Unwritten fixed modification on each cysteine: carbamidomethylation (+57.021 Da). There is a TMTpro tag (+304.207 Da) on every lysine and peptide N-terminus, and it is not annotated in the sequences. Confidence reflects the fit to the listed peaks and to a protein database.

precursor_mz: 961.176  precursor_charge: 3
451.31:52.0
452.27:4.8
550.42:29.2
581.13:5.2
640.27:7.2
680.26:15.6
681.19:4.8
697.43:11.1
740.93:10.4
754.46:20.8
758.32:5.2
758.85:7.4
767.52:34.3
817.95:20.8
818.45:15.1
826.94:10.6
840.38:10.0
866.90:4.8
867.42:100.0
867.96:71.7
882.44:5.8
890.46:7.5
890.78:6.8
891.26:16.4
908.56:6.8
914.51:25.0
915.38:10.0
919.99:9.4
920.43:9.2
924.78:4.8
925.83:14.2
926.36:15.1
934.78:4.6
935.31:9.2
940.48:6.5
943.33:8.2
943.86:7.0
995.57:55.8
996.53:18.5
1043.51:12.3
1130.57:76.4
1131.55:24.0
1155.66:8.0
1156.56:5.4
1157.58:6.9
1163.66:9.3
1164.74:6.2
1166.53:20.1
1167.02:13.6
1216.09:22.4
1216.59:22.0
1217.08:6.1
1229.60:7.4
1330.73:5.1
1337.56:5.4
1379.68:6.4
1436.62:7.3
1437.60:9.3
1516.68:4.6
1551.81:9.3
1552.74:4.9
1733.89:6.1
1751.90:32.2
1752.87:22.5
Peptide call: LYSVDLPASETATVSECGFVK
How sure: confident, 99%
Modifications: only the fixed ones
Backbone bonds with an ion: 14 of 20
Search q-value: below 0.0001
Protein: Uncharacterized protein (KY5_4009c, A0A291QC09)
Protein positions: 159-179
Protein's organism: Streptomyces formicae
Observed mass: 2880.506 Da
Order not fixed by the main ion series: L1-D5, P7-A8, S9-E10
Peaks accounted for: 867.42: b14-H2O^2+; 1130.57: y7; 995.57: b6; 451.31: y1; 767.52: b4 or b12-H2O^2+; 1751.90: b14; 550.42: y2; 914.51: y5; 1131.55: y7 isotope; 1752.87: b14 isotope; 1216.09: b20^2+; 754.46: y4; 817.95: b13-H2O^2+; 1166.53: b19^2+; 996.53: b6 isotope; 1043.51: y6; 697.43: y3; 826.94: b13^2+; 740.93: b11^2+; 915.38: y5 isotope; 919.99: b15^2+; 1551.81: b12; 1163.66: b8; 1229.60: y8; 943.86: y15^2+; 1157.58: b19-H2O^2+; 1379.68: b10; 1164.74: b8 isotope; 1733.89: b14-H2O; 882.44: b5; 1330.73: y9; 1552.74: b12 isotope; 452.27: y1 isotope

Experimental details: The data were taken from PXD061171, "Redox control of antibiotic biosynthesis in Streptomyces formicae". The sample comes from Streptomyces formicae. Sample details: material: whole-cell biomass; medium: SFM agar; time: 5 days growth. Peptides were generated by digestion with trypsin. The fragmentation method was CID, and the measurements were made on Orbitrap Eclipse. Expect fragment mass errors of up to 0.5 m/z.